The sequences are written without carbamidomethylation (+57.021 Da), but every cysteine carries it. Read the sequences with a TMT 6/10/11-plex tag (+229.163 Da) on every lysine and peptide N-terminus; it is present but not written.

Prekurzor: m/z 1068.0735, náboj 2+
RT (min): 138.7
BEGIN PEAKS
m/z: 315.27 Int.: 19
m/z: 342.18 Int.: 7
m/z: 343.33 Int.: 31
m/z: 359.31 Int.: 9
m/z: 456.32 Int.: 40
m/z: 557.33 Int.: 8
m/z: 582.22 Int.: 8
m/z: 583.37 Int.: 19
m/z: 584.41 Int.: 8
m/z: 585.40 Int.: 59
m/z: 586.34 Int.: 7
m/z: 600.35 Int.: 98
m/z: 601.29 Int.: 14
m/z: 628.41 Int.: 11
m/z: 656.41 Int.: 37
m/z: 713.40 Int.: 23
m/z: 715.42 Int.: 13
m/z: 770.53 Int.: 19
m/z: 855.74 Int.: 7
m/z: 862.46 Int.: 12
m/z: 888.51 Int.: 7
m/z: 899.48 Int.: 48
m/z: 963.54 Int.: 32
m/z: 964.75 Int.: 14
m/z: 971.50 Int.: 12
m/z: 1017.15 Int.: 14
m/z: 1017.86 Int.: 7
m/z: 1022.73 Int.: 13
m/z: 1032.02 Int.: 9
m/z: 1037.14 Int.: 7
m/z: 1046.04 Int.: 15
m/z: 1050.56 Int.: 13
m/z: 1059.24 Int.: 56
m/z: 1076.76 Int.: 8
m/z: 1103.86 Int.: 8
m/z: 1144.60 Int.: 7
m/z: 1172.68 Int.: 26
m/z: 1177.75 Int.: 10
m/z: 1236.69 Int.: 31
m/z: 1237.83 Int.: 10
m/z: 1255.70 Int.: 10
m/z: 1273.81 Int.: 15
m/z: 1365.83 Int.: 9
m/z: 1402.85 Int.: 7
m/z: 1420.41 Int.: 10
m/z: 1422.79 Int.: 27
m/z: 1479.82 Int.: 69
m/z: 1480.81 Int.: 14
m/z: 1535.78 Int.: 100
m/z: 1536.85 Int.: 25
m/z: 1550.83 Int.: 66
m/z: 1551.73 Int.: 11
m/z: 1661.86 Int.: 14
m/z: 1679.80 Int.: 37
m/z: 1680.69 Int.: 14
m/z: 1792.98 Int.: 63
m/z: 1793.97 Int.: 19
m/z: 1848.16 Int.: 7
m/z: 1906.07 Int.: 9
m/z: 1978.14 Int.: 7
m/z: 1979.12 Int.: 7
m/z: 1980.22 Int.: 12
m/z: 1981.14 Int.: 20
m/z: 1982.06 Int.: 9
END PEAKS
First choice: IIQ[+0.9840]AGGECITFDQLALR [0.99]
Modifications: deamidation on Q3
Molecular formula: C91[13C]4H156N23[15N]O29S
Precursor mass error: +1.4 ppm
Explained intensity: 84%
Bonds covered: 14 of 16
From protein: 60S ribosomal protein L18-2 (PAPYR_6502, A0ABQ8UIS3)
Position in protein: 189-205
Taxon: Paratrimastix pyriformis
Order not shown by the fragments: Q13-L14, L16-R17
Annotated peaks:
359.31,y3
600.35,y5
715.42,y6
862.46,y7
963.54,y8
1076.76,y9
1236.69,y10
1365.83,y11
1422.79,y12
1479.82,y13
1550.83,y14
1679.80,y15
1792.98,y16
343.33,b1
456.32,b2
585.40,b3
656.41,b4
713.40,b5
770.53,b6
899.48,b7
1172.68,b9
1273.81,b10
1535.78,b12
1848.16,b15
342.18,y3-NH3
583.37,y5-NH3
1661.86,y15-H2O
1255.70,b10-H2O
1402.85,b11-H2O
315.27,a1
557.33,a3
628.41,a4
1144.60,a9
1059.24,precursor-H2O++
584.41,y5-NH3 13C
586.34,b3 13C
601.29,y5 13C
1237.83,y10 13C
1480.81,y13 13C
1536.85,b12 13C
1551.73,y14 13C
1680.69,y15 13C
1793.97,y16 13C

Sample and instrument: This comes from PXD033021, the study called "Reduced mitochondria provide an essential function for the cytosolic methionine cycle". Origin (species): Paratrimastix pyriformis. Enzymatic digestion was performed using trypsin. Mass spectrometer Orbitrap Fusion, fragmentation CID. Fragment tolerance: 0.5 m/z.